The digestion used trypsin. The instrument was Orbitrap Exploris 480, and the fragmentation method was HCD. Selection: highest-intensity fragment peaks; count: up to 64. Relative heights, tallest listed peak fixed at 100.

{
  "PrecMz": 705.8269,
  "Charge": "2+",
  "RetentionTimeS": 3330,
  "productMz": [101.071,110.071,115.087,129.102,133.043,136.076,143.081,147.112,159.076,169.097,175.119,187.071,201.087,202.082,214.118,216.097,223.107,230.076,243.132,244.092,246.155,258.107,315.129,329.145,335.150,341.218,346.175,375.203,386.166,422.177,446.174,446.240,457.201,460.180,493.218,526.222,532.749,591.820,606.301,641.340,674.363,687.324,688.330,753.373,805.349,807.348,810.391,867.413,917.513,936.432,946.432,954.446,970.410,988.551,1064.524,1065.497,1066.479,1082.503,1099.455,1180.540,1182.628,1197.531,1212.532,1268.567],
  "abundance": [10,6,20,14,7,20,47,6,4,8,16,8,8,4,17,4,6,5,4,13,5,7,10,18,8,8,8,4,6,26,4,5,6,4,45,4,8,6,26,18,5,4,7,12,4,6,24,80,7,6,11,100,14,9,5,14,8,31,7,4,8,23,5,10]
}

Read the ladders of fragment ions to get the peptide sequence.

The precursor at m/z 705.8269, charge 2+, has a neutral mass of 1409.639 Da.

y-ion series, C-terminus onward, starting at 19.018 (water plus a proton):
y1 175.119: +156.101 = R
y2 335.150: +160.031 = C(+57.02)
y3 422.177: +87.027 = S
y4 493.218: +71.041 = A
y5 606.301: +113.083 = L/I
y6 753.373: +147.072 = F
y7 810.391: +57.018 = G
y8 867.413: +57.022 = G
y9 954.446: +87.033 = S
y10 1082.503: +128.057 = Q
y11 1197.531: +115.028 = D
y12 1268.567: +71.036 = A
How far from the last y ion to MH+? 142.08 = a gap consistent with A + A

b series (read from the N-terminus; start 1.007, a proton):
b2 143.081: +142.074 = a gap consistent with A + A
b3 214.118: +71.037 = A
b4 329.145: +115.027 = D
b5 457.201: +128.056 = Q
b ion 805.349: +348.148 = an unresolved gap

From these steps alone: [gap 142.074]ADQSGGFLASC[Carbamidomethyl]R. Mass does not tell L from I, so L stands for either.

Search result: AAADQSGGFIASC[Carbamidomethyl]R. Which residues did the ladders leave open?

142.074: AA, 142.074 by calculation
The whole peptide comes to 1409.636 Da, against 1409.639 measured.

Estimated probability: 0.99
Ions assigned:
* 101.071 = imm(Q)
* 115.087 = a2
* 133.043 = imm(C(cam))
* 143.081 = b2
* 159.076 = int. AS
* 175.119 = y1
* 187.071 = int. AD
* 202.082 = int. SGG
* 214.118 = b3
* 216.097 = int. QS
* 244.092 = int. DQ
* 258.107 = int. AAD
* 315.129 = int. ADQ
* 329.145 = b4
* 335.150 = y2
* 375.203 = int. GGFI
* 386.166 = int. AADQ
* 422.177 = y3
* 457.201 = b5
* 493.218 = y4
* 526.222 = b6-H2O
* 532.749 = y10-H2O^2
* 606.301 = y5
* 753.373 = y6
* 805.349 = b9
* 810.391 = y7
* 867.413 = y8
* 936.432 = y9-H2O
* 954.446 = y9
* 1082.503 = y10
* 1197.531 = y11
* 1268.567 = y12